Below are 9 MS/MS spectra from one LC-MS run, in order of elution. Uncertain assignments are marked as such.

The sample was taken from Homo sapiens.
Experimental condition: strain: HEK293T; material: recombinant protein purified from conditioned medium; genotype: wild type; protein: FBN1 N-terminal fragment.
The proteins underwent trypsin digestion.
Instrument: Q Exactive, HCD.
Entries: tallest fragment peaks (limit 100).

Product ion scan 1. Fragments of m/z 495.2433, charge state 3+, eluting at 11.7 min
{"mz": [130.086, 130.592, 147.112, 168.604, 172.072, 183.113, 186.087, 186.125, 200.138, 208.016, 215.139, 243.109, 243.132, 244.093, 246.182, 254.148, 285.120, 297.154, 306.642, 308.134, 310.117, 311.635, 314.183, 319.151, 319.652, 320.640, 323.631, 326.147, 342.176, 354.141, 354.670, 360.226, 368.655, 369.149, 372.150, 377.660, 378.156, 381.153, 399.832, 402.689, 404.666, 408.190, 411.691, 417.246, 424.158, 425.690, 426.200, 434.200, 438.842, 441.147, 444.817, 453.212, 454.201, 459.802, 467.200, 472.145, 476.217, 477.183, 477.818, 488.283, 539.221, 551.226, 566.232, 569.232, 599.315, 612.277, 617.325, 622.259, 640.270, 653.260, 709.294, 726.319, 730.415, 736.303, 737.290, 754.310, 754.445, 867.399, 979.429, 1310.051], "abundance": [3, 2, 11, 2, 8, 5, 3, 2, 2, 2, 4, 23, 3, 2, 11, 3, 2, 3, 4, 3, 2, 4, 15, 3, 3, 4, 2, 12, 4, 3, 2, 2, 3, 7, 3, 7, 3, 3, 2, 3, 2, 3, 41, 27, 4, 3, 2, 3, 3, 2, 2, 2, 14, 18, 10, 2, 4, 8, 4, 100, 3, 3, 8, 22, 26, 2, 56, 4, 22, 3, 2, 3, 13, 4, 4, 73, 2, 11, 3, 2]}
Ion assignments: 147.112 y1; 246.182 y2; 360.226 y3; 417.246 y4; 488.283 y5; 617.325 y6; 730.415 y7; 326.147 b3; 454.201 b5; 569.232 b6; 285.120 b6^2; 640.270 b7; 320.640 b7^2; 754.310 b8; 377.660 b8^2; 867.399 b9; 434.200 b9^2; 130.086 y1-NH3; 599.315 y6-H2O; 308.134 b3-H2O; 551.226 b6-H2O; 622.259 b7-H2O; 311.635 b7-H2O^2; 736.303 b8-H2O; 737.290 b8-NH3; 368.655 b8-H2O^2; 369.149 b8-NH3^2; 425.690 b9-NH3^2; 612.277 a7; 726.319 a8; 172.072 int GN; 186.087 int AN; 215.139 int LE-CO; 243.109 int AGN; 243.132 int LE; 244.093 int GAD; 342.176 int AGNV; 372.150 int ADAN; 381.153 int HGAD
ID: TSHGADANLEAGNVK
Reliability: confident, 99%
Chemical formula: C60H98N20O24; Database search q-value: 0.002; Species: Homo sapiens; Order not shown by the fragments: T1-H3, G4-A5

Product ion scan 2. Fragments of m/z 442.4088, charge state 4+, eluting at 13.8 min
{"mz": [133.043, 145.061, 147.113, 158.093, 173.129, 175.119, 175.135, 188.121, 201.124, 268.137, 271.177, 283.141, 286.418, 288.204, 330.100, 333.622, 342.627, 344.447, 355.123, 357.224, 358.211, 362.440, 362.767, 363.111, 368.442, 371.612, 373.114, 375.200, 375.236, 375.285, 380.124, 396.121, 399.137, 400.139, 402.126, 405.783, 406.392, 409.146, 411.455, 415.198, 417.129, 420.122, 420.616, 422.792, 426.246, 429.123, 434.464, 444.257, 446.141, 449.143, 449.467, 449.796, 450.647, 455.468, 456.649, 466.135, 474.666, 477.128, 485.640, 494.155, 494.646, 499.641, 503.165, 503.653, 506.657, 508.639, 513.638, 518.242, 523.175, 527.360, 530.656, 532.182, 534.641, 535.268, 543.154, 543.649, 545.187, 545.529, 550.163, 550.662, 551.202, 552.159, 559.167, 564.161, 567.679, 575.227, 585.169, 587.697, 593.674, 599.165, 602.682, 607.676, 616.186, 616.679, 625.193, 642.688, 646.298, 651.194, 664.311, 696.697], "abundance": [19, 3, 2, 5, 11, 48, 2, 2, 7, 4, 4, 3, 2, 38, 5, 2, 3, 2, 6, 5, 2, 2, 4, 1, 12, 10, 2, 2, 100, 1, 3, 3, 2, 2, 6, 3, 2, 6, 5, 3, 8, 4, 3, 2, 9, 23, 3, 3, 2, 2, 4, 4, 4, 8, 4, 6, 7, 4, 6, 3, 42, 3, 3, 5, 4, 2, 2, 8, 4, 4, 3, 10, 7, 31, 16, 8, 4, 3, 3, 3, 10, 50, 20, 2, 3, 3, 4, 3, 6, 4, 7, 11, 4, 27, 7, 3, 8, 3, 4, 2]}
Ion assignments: 175.119 y1; 288.204 y2; 375.236 y3; 188.121 y3^2; 535.268 y4; 268.137 y4^2; 664.311 y5; 551.202 y13^3; 415.198 b4; 575.227 b5; 371.612 b6^2; 429.123 b7^2; 494.646 b8^2; 552.159 b9^2; 616.679 b10^2; 696.697 b11^2; 158.093 y1-NH3; 271.177 y2-NH3; 357.224 y3-H2O; 358.211 y3-NH3; 518.242 y4-NH3; 646.298 y5-H2O; 587.697 y9-H2O^2; 283.141 b3-H2O; 420.122 b7-H2O^2; 420.616 b7-NH3^2; 485.640 b8-H2O^2; 543.154 b9-H2O^2; 543.649 b9-NH3^2; 607.676 b10-H2O^2; 145.061 a2; 173.129 int SI-CO; 201.124 int SI; 133.043 immonium C(cam)
ID: DGKNC[Carbamidomethyl]EDMDEC[Carbamidomethyl]SIR with a calcium ion in place of two protons (+37.947 Da); the site is not settled
Reliability: fairly confident, 90%
Species: Homo sapiens

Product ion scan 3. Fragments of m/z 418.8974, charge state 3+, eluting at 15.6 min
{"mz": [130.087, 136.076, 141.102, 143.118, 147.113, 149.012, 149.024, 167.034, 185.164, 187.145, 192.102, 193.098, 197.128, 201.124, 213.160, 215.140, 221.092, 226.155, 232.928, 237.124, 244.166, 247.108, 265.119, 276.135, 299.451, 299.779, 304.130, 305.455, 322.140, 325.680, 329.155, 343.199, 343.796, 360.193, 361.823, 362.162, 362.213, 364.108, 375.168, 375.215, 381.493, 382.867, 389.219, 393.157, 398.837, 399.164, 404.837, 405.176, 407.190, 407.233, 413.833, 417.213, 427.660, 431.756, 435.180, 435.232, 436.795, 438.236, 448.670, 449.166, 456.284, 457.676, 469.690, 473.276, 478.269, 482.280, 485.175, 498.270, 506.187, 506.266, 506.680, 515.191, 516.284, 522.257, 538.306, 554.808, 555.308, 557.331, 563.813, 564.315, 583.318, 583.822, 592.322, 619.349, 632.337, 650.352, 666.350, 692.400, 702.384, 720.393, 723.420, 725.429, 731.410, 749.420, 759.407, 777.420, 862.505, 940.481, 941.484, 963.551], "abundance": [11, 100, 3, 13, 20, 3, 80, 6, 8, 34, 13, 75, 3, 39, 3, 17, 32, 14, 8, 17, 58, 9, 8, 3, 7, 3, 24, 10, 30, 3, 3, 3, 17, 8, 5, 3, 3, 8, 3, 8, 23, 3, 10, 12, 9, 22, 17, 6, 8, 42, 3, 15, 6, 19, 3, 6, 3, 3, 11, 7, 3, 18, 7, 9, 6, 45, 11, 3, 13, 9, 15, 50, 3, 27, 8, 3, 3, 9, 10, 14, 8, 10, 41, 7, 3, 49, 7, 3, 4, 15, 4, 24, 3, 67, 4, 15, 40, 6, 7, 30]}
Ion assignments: no ion series assigned
ID: no peptide assigned

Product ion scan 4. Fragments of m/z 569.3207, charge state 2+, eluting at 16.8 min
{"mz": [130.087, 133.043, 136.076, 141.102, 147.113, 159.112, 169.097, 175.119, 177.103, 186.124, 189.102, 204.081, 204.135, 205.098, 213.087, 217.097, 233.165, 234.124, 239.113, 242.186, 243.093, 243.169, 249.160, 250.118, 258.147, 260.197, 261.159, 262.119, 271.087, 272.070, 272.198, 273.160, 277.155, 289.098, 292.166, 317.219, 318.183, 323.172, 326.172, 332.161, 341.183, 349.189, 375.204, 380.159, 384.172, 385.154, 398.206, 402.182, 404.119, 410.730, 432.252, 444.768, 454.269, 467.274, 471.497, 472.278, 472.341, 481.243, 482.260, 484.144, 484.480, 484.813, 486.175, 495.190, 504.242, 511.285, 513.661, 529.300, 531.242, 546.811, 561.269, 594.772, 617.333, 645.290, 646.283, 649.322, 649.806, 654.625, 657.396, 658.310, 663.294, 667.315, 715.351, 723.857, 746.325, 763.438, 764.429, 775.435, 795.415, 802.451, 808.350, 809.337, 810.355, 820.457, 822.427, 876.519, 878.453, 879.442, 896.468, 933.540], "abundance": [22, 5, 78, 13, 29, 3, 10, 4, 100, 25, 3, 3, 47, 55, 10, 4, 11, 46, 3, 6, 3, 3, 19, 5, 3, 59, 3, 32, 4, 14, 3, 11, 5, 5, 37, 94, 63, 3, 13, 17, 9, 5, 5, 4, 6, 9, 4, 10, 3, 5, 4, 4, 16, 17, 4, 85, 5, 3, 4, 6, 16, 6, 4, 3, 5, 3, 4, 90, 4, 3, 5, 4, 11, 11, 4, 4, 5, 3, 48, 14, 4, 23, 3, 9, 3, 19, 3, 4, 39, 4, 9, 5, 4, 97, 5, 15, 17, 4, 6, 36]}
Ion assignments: 147.113 y1; 260.197 y2; 472.278 y4; 657.396 y5; 820.457 y6; 410.730 y6^2; 933.540 y7; 467.274 y7^2; 205.098 b2; 318.183 b3; 481.243 b4; 878.453 b7; 130.087 y1-NH3; 242.186 y2-H2O; 243.169 y2-NH3; 454.269 y4-H2O; 802.451 y6-H2O; 177.103 a2; 213.087 int PD; 233.165 int FI-CO; 249.160 int IY-CO; 261.159 int FI; 277.155 int IY; 326.172 int PDL; 349.189 int YK[Carbamidomethyl]; 398.206 int K[Carbamidomethyl]PD; 511.285 int K[Carbamidomethyl]PDL; 561.269 int YK[Carbamidomethyl]PD; 136.076 immonium Y
ID: GFIYK[Carbamidomethyl]PDLK
Reliability: tentative, 60%
Lower-ranked matches: GFIYKPD[Carbamidomethyl]LK (doubtful, 15%); something else (doubtful, 25%)

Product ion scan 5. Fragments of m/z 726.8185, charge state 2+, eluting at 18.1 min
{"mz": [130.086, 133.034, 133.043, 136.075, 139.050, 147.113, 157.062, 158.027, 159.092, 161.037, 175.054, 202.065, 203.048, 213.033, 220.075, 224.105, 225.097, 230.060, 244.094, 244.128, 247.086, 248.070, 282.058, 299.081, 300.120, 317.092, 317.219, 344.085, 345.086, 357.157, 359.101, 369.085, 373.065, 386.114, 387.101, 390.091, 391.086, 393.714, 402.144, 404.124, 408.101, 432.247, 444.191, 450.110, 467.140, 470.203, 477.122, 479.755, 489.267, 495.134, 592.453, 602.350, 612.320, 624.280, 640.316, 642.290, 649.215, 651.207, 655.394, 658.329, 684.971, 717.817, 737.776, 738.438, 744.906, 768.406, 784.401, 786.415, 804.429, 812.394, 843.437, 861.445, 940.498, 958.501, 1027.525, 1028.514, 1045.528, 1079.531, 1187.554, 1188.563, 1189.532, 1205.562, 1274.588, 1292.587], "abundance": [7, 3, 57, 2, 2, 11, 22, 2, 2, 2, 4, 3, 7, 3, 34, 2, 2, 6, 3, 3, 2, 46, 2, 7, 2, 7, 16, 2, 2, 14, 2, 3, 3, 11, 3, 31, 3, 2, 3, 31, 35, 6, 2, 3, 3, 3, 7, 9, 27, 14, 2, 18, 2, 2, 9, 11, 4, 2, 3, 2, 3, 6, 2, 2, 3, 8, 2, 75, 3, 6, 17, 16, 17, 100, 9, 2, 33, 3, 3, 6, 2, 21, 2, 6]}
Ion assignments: 147.113 y1; 317.219 y3; 432.247 y4; 489.267 y5; 602.350 y6; 804.429 y7; 861.445 y8; 958.501 y9; 479.755 y9^2; 1045.528 y10; 1205.562 y11; 1292.587 y12; 248.070 b2; 408.101 b3; 495.134 b4; 649.215 b6; 130.086 y1-NH3; 786.415 y7-H2O; 393.714 y7-H2O^2; 843.437 y8-H2O; 940.498 y9-H2O; 1027.525 y10-H2O; 1028.514 y10-NH3; 1187.554 y11-H2O; 1274.588 y12-H2O; 230.060 b2-H2O; 390.091 b3-H2O; 477.122 b4-H2O; 133.043 a1; 220.075 a2; 467.140 a4; 717.817 prec-H2O^2; 357.157 int PGW[Oxidation]; 402.144 int C[Carbamidomethyl]SPG; 444.191 int SPGW[Oxidation]; 642.290 int PGW[Oxidation]IGD; 159.092 immonium W
ID: C[Carbamidomethyl]SC[Carbamidomethyl]SPGW[Oxidation]IGDGIK
Reliability: fairly confident, 90%
Chemical formula: C60H93N17O21S2; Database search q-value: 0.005; Species: Homo sapiens; Order not shown by the fragments: G11-I12

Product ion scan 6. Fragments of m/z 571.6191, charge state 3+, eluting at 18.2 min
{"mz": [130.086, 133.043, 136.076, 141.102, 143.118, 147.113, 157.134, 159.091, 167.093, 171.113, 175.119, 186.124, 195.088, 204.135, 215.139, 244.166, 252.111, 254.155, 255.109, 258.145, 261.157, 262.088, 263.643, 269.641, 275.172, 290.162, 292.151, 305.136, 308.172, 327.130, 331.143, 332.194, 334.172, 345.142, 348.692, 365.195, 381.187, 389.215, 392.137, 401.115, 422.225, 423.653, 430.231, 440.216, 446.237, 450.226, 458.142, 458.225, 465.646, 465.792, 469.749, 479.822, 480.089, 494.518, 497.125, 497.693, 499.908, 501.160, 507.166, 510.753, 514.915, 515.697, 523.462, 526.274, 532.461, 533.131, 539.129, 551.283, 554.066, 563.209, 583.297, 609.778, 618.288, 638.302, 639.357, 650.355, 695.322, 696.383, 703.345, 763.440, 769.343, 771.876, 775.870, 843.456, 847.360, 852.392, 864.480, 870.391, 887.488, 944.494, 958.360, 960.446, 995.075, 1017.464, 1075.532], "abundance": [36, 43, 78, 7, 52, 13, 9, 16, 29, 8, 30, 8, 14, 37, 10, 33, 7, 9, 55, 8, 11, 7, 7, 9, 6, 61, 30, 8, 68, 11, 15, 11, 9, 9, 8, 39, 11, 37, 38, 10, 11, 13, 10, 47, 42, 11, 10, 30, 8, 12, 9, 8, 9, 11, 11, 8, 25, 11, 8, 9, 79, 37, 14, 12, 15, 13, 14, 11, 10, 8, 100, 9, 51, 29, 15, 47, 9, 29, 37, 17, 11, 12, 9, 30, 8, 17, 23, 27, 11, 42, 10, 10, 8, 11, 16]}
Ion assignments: 147.113 y1; 204.135 y2; 275.172 y3; 389.215 y4; 583.297 y5; 292.151 y5^2; 696.383 y6; 348.692 y6^2; 843.456 y7; 422.225 y7^2; 944.494 y8; 1075.532 y9; 618.288 y10^2; 703.345 y12^2; 771.876 y13^2; 514.915 y13^3; 171.113 b2; 308.172 b3; 365.195 b4; 638.302 b6; 769.343 b7; 870.391 b8; 1017.464 b9; 130.086 y1-NH3; 186.124 y2-H2O; 258.145 y3-NH3; 609.778 y10-NH3^2; 290.162 b3-H2O; 852.392 b8-H2O; 143.118 a2; 167.093 int HG-CO; 195.088 int HG; 331.143 int GIC[Carbamidomethyl]; 133.043 immonium C(cam)
ID: GLHGIC[Carbamidomethyl]MTFLH[Carbamidomethyl]NAGK
Reliability: leaning, 70%
Lower-ranked matches: something else (doubtful, 30%)

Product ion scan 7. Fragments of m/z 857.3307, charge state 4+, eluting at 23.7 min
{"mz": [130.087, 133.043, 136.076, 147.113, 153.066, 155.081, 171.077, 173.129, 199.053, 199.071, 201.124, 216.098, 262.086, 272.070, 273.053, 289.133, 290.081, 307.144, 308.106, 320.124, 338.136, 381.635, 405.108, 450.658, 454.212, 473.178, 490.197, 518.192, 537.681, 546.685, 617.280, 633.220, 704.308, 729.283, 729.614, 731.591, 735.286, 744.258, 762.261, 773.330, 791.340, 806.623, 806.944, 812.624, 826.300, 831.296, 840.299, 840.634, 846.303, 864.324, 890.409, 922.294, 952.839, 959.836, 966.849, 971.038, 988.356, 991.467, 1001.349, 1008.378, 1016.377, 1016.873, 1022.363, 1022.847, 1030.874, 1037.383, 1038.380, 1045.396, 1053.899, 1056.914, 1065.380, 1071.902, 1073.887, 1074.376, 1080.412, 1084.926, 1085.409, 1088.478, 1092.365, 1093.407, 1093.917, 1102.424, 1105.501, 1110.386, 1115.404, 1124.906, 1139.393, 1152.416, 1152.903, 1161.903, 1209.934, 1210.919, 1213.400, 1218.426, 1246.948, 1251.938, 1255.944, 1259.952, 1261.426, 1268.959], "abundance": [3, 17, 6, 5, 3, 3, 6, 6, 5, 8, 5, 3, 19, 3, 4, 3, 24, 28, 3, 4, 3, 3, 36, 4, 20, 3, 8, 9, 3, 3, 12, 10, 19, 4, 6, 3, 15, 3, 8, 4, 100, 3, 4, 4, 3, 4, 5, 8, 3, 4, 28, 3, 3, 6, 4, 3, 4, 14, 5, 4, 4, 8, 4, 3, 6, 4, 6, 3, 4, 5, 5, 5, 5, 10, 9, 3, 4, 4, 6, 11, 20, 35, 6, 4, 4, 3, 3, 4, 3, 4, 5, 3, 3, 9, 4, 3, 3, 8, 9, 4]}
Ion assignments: 147.113 y1; 307.144 y2; 454.212 y3; 617.280 y4; 704.308 y5; 791.340 y6; 890.409 y7; 1105.501 y9; 1053.899 y18^2; 1102.424 y19^2; 290.081 b2; 405.108 b3; 518.192 b4; 633.220 b5; 762.261 b6; 922.294 b7; 130.087 y1-NH3; 289.133 y2-H2O; 773.330 y6-H2O; 1088.478 y9-NH3; 959.836 y16-H2O^2; 1016.377 y17-H2O^2; 1016.873 y17-NH3^2; 1093.917 y19-NH3^2; 272.070 b2-H2O; 744.258 b6-H2O; 1092.365 b9-H2O; 133.043 a1; 262.086 a2; 490.197 a4; 155.081 int PG; 173.129 int TV-CO; 201.124 int TV; 216.098 int TN; 308.106 int FC[Carbamidomethyl]; 320.124 int SSY-H2O; 338.136 int SSY; 136.076 immonium Y
ID: C[Carbamidomethyl]EDIDEC[Carbamidomethyl]STIPGIC[Carbamidomethyl]EGGEC[Carbamidomethyl]TNTVSSYFC[Carbamidomethyl]K + a calcium ion in place of two protons (+37.947 Da) (site open)
Reliability: fairly confident, 90%
Species: Homo sapiens

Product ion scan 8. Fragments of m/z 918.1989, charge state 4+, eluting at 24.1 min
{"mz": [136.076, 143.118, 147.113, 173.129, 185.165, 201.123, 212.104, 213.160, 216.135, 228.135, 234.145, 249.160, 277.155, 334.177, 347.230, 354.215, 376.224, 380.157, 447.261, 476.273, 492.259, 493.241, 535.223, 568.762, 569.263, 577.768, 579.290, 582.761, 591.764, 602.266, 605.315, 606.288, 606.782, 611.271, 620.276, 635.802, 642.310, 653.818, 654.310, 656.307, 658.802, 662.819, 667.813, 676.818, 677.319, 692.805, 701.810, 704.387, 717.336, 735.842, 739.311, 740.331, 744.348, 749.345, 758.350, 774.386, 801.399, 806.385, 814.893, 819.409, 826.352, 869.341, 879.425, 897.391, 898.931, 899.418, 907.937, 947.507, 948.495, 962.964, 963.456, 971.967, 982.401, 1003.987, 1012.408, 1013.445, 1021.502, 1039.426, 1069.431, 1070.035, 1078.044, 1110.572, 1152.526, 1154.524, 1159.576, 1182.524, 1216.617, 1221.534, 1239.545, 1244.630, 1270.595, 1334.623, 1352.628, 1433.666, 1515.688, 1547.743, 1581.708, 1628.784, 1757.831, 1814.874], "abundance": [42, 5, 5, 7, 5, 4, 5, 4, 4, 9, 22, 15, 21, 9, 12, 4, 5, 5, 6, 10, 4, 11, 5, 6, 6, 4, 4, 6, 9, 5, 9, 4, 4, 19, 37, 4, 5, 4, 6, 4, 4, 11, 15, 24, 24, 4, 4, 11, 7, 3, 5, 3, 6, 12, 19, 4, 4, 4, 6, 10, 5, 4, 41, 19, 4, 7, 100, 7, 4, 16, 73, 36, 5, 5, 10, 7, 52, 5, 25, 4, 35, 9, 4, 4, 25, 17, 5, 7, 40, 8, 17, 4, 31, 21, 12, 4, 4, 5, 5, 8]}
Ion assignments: no ion series assigned
ID: unidentified

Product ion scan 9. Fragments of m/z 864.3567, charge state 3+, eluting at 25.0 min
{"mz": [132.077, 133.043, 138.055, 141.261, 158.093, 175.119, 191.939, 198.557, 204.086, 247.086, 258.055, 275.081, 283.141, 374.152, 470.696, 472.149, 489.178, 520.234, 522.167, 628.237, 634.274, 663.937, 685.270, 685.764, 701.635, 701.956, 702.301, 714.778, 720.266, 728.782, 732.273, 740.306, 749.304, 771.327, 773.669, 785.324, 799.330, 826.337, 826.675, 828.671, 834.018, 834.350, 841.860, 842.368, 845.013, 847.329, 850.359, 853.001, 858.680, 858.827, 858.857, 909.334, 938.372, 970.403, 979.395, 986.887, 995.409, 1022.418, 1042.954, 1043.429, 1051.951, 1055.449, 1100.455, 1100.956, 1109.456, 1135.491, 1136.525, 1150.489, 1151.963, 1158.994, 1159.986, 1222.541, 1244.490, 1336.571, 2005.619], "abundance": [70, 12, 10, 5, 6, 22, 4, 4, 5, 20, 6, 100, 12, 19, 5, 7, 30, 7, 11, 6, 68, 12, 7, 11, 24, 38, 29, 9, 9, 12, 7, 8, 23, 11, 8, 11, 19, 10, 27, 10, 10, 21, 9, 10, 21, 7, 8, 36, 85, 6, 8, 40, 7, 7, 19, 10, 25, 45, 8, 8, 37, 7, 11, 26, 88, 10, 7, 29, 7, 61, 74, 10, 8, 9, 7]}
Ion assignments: 175.119 y1; 520.234 y4; 634.274 y5; 749.304 y6; 909.334 y7; 1022.418 y8; 1135.491 y9; 1222.541 y10; 1336.571 y11; 938.372 y15^2; 995.409 y16^2; 1051.951 y17^2; 1109.456 y18^2; 1158.994 y19^2; 275.081 b2; 374.152 b3; 489.178 b4; 158.093 y1-NH3; 732.273 y6-NH3; 986.887 y16-NH3^2; 1042.954 y17-H2O^2; 1043.429 y17-NH3^2; 1100.455 y18-H2O^2; 1100.956 y18-NH3^2; 1150.489 y19-NH3^2; 258.055 b2-NH3; 472.149 b4-NH3; 247.086 a2; 858.680 prec-NH3^3; 133.043 immonium C(cam)
ID: NC[Carbamidomethyl]VDINEC[Carbamidomethyl]VLNSLLC[Carbamidomethyl]DNGQC[Carbamidomethyl]R, carrying a potassium ion in place of a proton (+37.956 Da) at an undetermined site
Reliability: fairly confident, 90%
Species: Homo sapiens